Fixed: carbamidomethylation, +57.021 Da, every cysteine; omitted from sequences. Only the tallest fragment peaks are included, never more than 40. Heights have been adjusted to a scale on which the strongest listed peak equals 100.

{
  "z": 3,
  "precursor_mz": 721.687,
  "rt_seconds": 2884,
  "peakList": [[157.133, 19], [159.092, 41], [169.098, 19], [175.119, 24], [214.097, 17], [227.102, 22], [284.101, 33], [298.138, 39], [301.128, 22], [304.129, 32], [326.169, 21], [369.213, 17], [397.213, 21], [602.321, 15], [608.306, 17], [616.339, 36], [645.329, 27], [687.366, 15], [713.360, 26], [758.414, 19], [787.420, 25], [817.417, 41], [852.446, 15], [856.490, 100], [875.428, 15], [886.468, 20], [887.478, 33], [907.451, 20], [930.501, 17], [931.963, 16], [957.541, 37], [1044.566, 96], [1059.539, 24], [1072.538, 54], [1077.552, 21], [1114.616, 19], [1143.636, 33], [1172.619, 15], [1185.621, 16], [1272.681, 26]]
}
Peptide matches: {"WNIDSSCKLELSQNQNVK": "90%"}
Calculated mass: 2162.0426 Da
Explained intensity: 24%
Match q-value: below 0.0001
Taxon: Mus musculus
Order not shown by the fragments: W1-N2, D4-K8, S12-Q13, N14-K18
Ions assigned: 159.092 = imm. W | 284.101 = b2-NH3 | 301.128 = b2 | 602.321 = y5 | 713.360 = y6-NH3 | 817.417 = y7 | 875.428 = y15^2 | 930.501 = y8 | 931.963 = y16^2 | 1059.539 = y9 | 1172.619 = y10

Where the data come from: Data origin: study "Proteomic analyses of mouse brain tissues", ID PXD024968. The material is from Mus musculus. Digested with trypsin. Setup: Q Exactive HF, HCD.